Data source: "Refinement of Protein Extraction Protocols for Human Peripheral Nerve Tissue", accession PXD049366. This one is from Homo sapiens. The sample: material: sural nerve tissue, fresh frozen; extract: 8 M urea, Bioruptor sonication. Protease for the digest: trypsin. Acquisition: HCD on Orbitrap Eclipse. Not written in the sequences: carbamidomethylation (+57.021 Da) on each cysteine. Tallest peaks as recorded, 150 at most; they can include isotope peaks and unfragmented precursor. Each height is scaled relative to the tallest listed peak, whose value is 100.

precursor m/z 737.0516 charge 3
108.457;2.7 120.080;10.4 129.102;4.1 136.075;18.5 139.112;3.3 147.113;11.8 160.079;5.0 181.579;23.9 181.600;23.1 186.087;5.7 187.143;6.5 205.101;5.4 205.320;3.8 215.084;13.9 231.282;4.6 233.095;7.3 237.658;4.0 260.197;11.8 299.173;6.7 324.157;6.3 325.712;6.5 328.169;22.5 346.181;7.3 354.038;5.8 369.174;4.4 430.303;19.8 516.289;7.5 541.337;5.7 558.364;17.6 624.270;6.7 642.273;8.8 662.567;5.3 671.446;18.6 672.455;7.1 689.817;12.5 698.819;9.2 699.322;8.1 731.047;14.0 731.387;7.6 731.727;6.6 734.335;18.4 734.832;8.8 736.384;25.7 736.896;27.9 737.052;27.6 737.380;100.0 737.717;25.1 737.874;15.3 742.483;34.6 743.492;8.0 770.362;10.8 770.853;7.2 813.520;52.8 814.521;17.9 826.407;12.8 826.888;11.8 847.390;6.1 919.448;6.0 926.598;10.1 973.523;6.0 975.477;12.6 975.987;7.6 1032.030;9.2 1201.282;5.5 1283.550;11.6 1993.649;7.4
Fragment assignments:
| m/z | ion |
|---|---|
| 147.113 | y1+ |
| 260.197 | y2+ |
| 187.143 | y3++ |
| 430.303 | y4+ |
| 558.364 | y5+ |
| 671.446 | y6+ |
| 742.483 | y7+ |
| 813.520 | y8+ |
| 926.598 | y9+ |
| 233.095 | b2+ |
| 346.181 | b3+ |
| 516.289 | b5+ |
| 847.390 | b8+ |
| 1283.550 | b12+ |
| 129.102 | y1-H2O+ |
| 541.337 | y5-NH3+ |
| 215.084 | b2-H2O+ |
| 328.169 | b3-H2O+ |
| 205.101 | a2+ |
| 731.047 | prec-H2O+++ |
| 737.052 | prec+++ |
| 186.087 | int. QG |
| 299.173 | int. IQG |
| 136.075 | imm(Y) |
| 672.455 | y6+ isotope |
| 731.387 | prec-H2O+++ isotope |
| 731.727 | prec-H2O+++ 2nd isotope |
| 743.492 | y7+ isotope |
| 814.521 | y8+ isotope |
Putative peptide: MTLVASEDYGDTLAAIQGLLK - very high
PTMs: none
Chemical formula: C97H161N23O33S
Calculated monoisotopic mass: 2208.1348 Da
Mass error: -0.8 ppm
Backbone bonds with an ion: 13 of 20
Source protein: Spectrin alpha chain, non-erythrocytic 1 (SPTAN1, Q13813)
Protein positions: 1890-1910
Species: Homo sapiens